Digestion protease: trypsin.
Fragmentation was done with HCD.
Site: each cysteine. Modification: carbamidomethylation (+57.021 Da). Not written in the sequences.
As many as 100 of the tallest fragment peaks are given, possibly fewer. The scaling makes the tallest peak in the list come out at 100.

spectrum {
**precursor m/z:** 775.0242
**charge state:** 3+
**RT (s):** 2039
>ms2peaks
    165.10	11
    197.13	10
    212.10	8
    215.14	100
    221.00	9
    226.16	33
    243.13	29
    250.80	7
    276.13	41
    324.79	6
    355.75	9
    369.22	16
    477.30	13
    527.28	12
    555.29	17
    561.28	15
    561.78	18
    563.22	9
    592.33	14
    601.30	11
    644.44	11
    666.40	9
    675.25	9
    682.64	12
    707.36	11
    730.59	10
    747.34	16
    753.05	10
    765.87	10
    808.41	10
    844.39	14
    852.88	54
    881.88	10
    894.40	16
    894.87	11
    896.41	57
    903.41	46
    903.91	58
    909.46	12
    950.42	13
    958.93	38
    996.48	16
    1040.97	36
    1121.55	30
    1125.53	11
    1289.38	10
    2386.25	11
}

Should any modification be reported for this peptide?
Negative.

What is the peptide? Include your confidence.
1. ELFQTPDHTEESTTDDKTTK: 99%

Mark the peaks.
215.14 a(2), 243.13 b(2), 276.13 int. FQ, 477.30 y(4), 592.33 y(5), 601.30 b(5)-18, 707.36 y(6), 808.41 y(7), 852.88 y(15)(2+), 894.40 y(16)-18(2+), 903.41 y(16)(2+), 903.91 y(16)(2+) iso1, 909.46 y(8), 958.93 y(17)-17(2+), 996.48 y(9), 1040.97 y(18)(2+), 1125.53 y(10)

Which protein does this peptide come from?
Proliferation marker protein Ki-67 (MKI67, P46013), residues 2081 to 2100.

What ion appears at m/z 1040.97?
What appears at m/z 1040.97 is y(18)(2+), namely the last 18 residues (FQTPDHTEESTTDDKTTK), charge 2+.